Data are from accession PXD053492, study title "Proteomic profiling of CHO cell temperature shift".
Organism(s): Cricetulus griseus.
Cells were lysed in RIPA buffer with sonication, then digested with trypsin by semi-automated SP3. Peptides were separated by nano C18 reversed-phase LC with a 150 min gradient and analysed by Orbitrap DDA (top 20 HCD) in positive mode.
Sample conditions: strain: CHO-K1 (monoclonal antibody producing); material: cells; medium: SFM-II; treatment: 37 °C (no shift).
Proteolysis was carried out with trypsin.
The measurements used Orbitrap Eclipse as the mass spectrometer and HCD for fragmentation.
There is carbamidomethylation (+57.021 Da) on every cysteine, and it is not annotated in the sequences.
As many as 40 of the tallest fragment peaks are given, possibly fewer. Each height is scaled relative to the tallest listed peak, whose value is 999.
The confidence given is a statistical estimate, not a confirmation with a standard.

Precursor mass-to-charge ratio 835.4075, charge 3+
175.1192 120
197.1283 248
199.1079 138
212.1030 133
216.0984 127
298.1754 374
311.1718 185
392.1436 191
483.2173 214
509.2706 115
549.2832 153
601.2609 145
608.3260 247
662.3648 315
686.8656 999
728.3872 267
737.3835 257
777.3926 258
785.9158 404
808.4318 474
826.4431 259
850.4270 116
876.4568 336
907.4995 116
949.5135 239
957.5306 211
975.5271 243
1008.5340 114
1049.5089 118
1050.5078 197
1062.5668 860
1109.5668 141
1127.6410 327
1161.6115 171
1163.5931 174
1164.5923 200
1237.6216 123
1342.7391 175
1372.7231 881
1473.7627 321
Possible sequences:
1. GDPAAAGPEASLETGADSVSLQAFSR | good
Elemental formula: C105H166N30O41
Observed mass: 2503.201 Da
Residues whose order the peaks leave open: G1-A6, G7-T14, G15-A16, D17-S18, S20-S25
What each peak is:
175.1192 120 y1
197.1283 248 n/a
199.1079 138 n/a
212.1030 133 n/a
216.0984 127 n/a
298.1754 374 n/a
311.1718 185 n/a
392.1436 191 n/a
483.2173 214 b6
509.2706 115 n/a
549.2832 153 n/a
601.2609 145 n/a
608.3260 247 n/a
662.3648 315 n/a
686.8656 999 n/a
728.3872 267 n/a
737.3835 257 n/a
777.3926 258 n/a
785.9158 404 n/a
808.4318 474 y7
826.4431 259 n/a
850.4270 116 n/a
876.4568 336 n/a
907.4995 116 y8
949.5135 239 n/a
957.5306 211 n/a
975.5271 243 n/a
1008.5340 114 n/a
1049.5089 118 n/a
1050.5078 197 n/a
1062.5668 860 n/a
1109.5668 141 y10
1127.6410 327 n/a
1161.6115 171 n/a
1163.5931 174 n/a
1164.5923 200 n/a
1237.6216 123 y12
1342.7391 175 n/a
1372.7231 881 n/a
1473.7627 321 n/a